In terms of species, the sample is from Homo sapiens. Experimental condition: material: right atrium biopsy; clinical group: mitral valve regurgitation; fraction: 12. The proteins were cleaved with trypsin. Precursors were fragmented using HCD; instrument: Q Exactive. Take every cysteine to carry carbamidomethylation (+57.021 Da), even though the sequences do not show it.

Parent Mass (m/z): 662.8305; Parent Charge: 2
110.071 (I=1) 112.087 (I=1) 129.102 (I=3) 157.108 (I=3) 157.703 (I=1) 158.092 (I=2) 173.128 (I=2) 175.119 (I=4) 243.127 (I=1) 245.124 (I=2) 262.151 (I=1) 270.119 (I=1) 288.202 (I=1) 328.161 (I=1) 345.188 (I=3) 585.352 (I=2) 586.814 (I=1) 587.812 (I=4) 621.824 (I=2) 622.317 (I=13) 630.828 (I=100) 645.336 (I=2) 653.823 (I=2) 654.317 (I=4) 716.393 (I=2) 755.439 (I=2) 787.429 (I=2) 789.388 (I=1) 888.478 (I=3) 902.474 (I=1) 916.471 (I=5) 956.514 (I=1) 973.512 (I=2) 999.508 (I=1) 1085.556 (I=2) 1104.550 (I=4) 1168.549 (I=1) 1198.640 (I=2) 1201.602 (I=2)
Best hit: RMALLMAEM[Oxidation]SR (0.90)
Theoretical neutral mass: 1323.6461 Da | Matched intensity: 78% | Backbone bonds with an ion: 7 of 10 | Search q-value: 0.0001 | Protein's organism: Homo sapiens | Order not shown by the fragments: M2-L5
Ion assignments:
  112.087 Imm-R-17
  157.108 y1-18
  158.092 y1-17
  175.119 y1
  245.124 y2-17
  262.151 y2
  345.188 y3-64
  585.352 b5
  630.828 p-64^2
  653.823 p-18^2
  654.317 p-17^2
  716.393 b6
  787.429 b7
  789.388 y7-64
  888.478 a8
  902.474 y8-64
  916.471 b8
  973.512 y9-64
  999.508 b9-64
  1104.550 y10-64
  1168.549 y10